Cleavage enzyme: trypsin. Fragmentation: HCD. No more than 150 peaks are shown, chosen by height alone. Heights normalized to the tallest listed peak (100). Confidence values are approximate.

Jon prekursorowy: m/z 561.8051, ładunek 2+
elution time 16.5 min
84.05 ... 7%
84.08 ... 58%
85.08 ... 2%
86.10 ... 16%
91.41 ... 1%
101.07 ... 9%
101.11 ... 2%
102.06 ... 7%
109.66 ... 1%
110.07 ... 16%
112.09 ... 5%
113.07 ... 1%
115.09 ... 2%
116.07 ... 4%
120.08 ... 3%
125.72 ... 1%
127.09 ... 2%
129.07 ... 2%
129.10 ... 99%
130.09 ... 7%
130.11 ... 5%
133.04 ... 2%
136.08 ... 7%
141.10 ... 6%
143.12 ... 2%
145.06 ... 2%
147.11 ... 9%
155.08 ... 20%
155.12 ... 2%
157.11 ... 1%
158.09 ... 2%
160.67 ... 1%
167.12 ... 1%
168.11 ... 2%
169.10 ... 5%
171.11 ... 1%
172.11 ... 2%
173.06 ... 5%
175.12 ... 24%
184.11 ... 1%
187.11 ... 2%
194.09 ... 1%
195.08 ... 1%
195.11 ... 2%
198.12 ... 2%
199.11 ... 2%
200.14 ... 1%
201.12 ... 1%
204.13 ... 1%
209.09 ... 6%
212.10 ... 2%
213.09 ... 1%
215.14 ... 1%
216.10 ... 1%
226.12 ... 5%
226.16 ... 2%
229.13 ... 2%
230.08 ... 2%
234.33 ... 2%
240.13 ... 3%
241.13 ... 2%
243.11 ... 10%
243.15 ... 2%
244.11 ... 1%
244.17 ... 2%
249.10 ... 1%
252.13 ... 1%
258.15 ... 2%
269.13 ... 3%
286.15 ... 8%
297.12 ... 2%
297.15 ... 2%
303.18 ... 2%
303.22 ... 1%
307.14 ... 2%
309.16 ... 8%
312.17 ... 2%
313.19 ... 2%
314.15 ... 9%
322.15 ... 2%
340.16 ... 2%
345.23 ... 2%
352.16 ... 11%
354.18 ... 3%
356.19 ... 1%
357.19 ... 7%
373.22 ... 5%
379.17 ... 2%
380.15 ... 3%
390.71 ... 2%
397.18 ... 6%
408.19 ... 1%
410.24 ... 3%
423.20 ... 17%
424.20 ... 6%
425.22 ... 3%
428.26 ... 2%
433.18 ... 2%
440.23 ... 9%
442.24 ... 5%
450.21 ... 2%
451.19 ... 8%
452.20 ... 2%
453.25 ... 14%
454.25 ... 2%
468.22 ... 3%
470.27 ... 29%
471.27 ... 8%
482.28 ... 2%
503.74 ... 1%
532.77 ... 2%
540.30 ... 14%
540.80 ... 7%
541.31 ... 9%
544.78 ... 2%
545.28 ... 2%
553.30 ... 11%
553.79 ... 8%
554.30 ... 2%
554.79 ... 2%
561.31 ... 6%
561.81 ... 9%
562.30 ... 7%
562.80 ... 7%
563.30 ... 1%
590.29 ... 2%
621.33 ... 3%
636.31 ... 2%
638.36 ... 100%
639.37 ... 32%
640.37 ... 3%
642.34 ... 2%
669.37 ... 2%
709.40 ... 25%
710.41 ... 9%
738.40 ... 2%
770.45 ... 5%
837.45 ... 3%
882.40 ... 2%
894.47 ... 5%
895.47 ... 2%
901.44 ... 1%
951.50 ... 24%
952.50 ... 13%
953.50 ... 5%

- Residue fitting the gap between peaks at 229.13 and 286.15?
  The gap amounts to 57.02; the matching residue is glycine (G) at residue mass 57.02.

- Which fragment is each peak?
  84.05: Imm-Q-NH3 | 84.08: Imm-K-NH3 | 85.08: Imm-K-NH3 isotope | 101.07: Imm-Q | 101.11: Imm-K | 112.09: Imm-R-NH3 | 157.11: y(1)-H2O+ | 158.09: y(1)-NH3+ | 172.11: b(1)+ | 175.12: y(1)+ | 212.10: b(2)-NH3+ | 229.13: b(2)+ | 240.13: int APA | 243.11: int GGQ | 244.11: int GGQ isotope | 269.13: b(3)-NH3+ | 286.15: b(3)+ | 297.15: int QAP | 314.15: int GGQA | 354.18: int GQAP | 356.19: y(3)-NH3+ | 373.22: y(3)+ | 397.18: b(4)-NH3+ | 453.25: y(4)-NH3+ | 454.25: y(4)-NH3+ isotope | 468.22: b(5)-NH3+ | 470.27: y(4)+ | 471.27: y(4)+ isotope | 553.30: precursor-NH3++ | 553.79: precursor-NH3++ isotope | 554.30: precursor-NH3++ 2nd isotope | 561.81: precursor++ | 562.30: precursor++ isotope | 621.33: y(6)-NH3+ | 636.31: b(7)-NH3+ | 638.36: y(6)+ | 639.37: y(6)+ isotope | 640.37: y(6)+ 2nd isotope | 709.40: y(7)+ | 710.41: y(7)+ isotope | 837.45: y(8)+ | 894.47: y(9)+ | 895.47: y(9)+ isotope | 951.50: y(10)+ | 952.50: y(10)+ isotope | 953.50: y(10)+ 2nd isotope

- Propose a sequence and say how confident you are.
  (+43.01)-KGGQAPAPPTR
Estimated confidence: 0.99

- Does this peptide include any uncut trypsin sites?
  It contains 1, located after K1.

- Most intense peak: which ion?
  The ion y(6)+ gives the peak at m/z 638.36; it corresponds to the last 6 residues (PAPPTR), charge 1+.

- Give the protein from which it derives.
  Scinderin (SCIN, Q9Y6U3), residues 501 to 511.